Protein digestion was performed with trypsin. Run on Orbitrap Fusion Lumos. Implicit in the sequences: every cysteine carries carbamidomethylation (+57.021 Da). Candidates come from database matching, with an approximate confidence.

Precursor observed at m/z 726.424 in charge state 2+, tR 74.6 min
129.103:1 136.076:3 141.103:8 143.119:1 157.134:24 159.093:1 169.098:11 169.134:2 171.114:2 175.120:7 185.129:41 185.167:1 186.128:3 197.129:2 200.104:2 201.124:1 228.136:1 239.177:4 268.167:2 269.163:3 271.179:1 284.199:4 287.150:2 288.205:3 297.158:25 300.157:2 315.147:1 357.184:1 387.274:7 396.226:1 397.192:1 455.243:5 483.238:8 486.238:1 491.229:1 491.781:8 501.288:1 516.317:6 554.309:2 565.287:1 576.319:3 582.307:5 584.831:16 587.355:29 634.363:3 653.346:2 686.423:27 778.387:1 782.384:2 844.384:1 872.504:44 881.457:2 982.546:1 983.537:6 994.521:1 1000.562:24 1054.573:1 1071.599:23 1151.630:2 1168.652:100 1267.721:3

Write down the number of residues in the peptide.
The peptide has 13 residues.

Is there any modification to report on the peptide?
No.

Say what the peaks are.
175.120  y1 +R
288.205  y2 +L
387.274  y3 +V
516.317  y4 +E
587.355  y5 +A
686.423  y6 +V
872.504  y7 +W
1000.562  y8 +Q
1071.599  y9 +A
1168.652  y10 +P
584.831  y10 2+
1267.721  y11 +V
634.363  y11 2+
185.129  b2 +AL
284.199  b3 +V
271.179  y2-NH3
982.546  y8-H2O
983.537  y8-NH3
491.781  y8-H2O 2+
1054.573  y9-NH3
1151.630  y10-NH3
576.319  y10-NH3 2+
157.134  a2
141.103  internal-PA-CO
143.119  internal-VA-CO
169.098  internal-PA
169.134  internal-VP-CO
171.114  internal-VA
197.129  internal-VP
200.104  internal-AQ
268.167  internal-VPA
287.150  internal-QW-CO
297.158  internal-PAQ
300.157  internal-VAE
315.147  internal-QW
396.226  internal-VPAQ
483.238  internal-PAQW
486.238  internal-WVAE
582.307  internal-PAQWV
653.346  internal-PAQWVA
159.093  Imm-W

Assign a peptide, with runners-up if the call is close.
ALVPAQWVAEVLR
ID confidence: 99%
Alternative assignments: none in contention

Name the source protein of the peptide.
Sulfurtransferase (MPST, A0A6J2CXZ3), residues 32 to 44.